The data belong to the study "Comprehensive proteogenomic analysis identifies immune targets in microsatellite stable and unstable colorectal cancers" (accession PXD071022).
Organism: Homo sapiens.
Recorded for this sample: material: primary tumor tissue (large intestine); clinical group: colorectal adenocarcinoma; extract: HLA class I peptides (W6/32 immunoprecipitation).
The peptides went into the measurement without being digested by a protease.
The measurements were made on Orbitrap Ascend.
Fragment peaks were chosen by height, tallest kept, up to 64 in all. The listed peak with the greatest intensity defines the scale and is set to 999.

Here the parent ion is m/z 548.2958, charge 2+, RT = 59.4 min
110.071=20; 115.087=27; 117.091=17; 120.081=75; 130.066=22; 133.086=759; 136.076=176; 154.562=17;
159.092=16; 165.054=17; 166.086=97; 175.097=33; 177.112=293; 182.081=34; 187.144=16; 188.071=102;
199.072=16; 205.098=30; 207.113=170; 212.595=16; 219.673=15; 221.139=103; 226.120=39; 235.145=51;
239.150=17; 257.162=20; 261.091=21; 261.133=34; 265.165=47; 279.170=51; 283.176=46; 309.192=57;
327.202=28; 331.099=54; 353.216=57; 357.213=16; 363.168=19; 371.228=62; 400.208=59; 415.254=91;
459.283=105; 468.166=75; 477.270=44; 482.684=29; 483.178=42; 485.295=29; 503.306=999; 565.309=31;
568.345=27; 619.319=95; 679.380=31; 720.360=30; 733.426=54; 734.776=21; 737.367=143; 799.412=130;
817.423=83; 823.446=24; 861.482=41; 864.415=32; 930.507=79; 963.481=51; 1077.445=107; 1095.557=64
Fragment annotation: y1 at 166.086, y2 at 279.170, y4 at 477.270, y6 at 733.426, y7 at 861.482, b3 at 363.168, b5 at 619.319, b7 at 817.423, b8 at 930.507, b7-18 at 799.412, b7-18^2 at 400.208, a2 at 207.113, Imm-F at 120.081, Imm-Y at 136.076
Sequence: AYQKQPTIF 0.99
PTMs: none
Chemical formula: C52H78N12O14
Precursor error: +0.9 ppm
Intensity explained: 23%
Backbone bonds with an ion: 5 of 8
Organism: Homo sapiens
Measured neutral mass: 1094.577 Da
Order not shown by the fragments: A1-Y2, K4-Q5, P6-T7